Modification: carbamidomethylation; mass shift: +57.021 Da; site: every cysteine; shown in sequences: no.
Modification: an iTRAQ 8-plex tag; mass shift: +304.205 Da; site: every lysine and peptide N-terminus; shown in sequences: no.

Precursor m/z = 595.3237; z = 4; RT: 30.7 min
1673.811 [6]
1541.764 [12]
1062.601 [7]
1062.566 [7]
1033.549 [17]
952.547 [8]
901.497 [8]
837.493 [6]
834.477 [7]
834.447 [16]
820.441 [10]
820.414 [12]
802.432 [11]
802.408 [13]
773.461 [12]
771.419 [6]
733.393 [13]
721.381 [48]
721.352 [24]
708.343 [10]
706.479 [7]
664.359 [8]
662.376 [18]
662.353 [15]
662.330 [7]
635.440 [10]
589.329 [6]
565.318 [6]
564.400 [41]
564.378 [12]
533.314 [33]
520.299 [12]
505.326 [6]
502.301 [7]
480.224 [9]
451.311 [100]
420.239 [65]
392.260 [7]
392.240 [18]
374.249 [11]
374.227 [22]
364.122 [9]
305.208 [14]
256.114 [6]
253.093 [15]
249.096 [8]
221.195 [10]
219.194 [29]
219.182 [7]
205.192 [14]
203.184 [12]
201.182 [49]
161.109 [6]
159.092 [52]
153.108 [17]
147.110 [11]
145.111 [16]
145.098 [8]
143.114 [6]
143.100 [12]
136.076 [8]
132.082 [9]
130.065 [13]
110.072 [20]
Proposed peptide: SQSGGLLDVQHDMAALK
Confidence: very high
Modified residues: only the fixed ones | Molecular formula: C88[13C]14H172N28[15N]2O32S | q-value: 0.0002 | Species: Arachis hypogaea
Assignments:
110.072	H immonium
392.240	b1
451.311	y1
502.301	b2-18
520.299	b2
564.400	y2
589.329	b3-18
635.440	y3
664.359	b4
706.479	y4
721.381	b5
834.477	b6
952.547	y6
1062.566	b8
1541.764	b12

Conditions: Sample origin: Arachis hypogaea. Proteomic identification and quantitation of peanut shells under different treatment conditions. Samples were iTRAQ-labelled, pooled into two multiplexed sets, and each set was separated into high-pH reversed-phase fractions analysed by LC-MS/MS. Sample details: run type: fraction series; material: shell; extract: high-pH reversed-phase peptide fraction; itraq channels: mixed treatment conditions. Peptides were produced with trypsin as the protease. Instrument | TripleTOF 5600.